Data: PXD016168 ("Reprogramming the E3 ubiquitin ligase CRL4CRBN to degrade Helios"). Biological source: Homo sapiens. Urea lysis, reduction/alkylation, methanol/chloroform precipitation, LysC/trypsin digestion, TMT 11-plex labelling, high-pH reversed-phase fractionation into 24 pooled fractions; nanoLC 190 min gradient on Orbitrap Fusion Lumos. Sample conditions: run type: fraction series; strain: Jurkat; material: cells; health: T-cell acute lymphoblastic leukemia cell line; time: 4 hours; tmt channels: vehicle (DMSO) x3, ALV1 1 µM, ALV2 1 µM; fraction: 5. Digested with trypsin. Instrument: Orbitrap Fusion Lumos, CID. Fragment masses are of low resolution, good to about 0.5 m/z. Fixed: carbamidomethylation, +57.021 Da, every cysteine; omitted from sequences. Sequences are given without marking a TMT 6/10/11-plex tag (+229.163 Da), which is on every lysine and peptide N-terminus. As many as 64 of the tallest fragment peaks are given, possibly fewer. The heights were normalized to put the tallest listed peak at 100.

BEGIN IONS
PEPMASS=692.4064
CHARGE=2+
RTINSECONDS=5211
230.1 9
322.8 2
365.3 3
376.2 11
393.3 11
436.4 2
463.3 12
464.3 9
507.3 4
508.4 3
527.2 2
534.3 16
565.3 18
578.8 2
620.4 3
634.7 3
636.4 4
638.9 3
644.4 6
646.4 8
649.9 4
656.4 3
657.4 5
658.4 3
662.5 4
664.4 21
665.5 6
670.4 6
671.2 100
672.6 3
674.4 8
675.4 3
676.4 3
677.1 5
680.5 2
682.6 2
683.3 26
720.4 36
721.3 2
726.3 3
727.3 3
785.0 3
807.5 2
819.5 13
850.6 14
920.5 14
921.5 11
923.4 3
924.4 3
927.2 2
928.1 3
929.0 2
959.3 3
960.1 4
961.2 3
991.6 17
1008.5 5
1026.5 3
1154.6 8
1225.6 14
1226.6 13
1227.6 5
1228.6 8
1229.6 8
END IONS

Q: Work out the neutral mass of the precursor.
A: 1382.798 Da. Working: subtract the proton mass 1.00728 from the m/z, then multiply by 2.

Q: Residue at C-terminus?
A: Lysine, K.

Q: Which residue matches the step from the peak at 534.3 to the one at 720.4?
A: The distance between the peaks is 186.1, which fits the residue mass of tryptophan (W), 186.1.

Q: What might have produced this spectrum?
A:
1. YATVWASK	firm

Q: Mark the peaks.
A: 365.3 a1+; 376.2 y1+; 393.3 b1+; 436.4 a2+; 463.3 y2+; 534.3 y3+; 565.3 b3+; 646.4 b4-H2O+; 664.4 b4+; 665.5 b4+ iso1; 683.3 parent-H2O++; 720.4 y4+; 721.3 y4+ iso1; 819.5 y5+; 850.6 b5+; 920.5 y6+; 991.6 y7+; 1008.5 b7+

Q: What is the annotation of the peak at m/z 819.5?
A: It is y5+ at m/z 819.5: the last 5 residues (VWASK), charge 1+.

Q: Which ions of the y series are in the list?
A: y1, y2, y3, y4, y5, y6 and y7.

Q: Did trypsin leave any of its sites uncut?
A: The peptide contains none.

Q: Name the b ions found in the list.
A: b1, b3, b4, b5 and b7.